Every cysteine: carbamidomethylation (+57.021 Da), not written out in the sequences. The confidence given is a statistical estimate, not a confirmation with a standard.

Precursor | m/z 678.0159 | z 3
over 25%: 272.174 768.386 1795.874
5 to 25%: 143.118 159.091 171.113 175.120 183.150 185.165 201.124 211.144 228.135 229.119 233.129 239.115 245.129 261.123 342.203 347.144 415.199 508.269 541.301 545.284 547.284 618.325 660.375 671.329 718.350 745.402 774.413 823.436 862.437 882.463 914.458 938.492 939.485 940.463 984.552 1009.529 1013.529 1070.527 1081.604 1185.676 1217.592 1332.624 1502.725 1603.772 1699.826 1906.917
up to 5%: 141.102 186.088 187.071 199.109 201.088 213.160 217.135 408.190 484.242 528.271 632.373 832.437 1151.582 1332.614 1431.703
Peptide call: SSKPFLYAEAGIPYFWR (very high)
Chemical formula: C100H138N22O24
Calculated monoisotopic mass: 2031.0254 Da
Mass error: +0.2 ppm
Cleavages seen: 10 of 16
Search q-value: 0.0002
Observed mass: 2031.026 Da
Residues the ladder does not order: S1-F5, A8-E9, F15-W16
Explained peaks: 175.120 is y1, 508.269 is y3, 671.329 is y4, 768.386 is y5, 938.492 is y7, 1009.529 is y8, 547.284 is b5, 660.375 is b6, 823.436 is b7, 1151.582 is b11, 408.190 is PYF internal, 159.091 is Imm-W

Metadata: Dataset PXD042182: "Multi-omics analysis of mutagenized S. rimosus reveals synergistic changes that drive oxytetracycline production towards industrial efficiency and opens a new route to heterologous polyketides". In terms of species, the sample is from Streptomyces rimosus subsp. rimosus. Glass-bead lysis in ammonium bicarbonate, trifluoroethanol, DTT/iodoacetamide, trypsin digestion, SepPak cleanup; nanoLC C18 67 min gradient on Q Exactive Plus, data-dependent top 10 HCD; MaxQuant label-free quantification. Experimental condition: material: cells. enzyme=trypsin. Where isotope peaks gave a fragment's charge, it was converted to its singly charged m/z.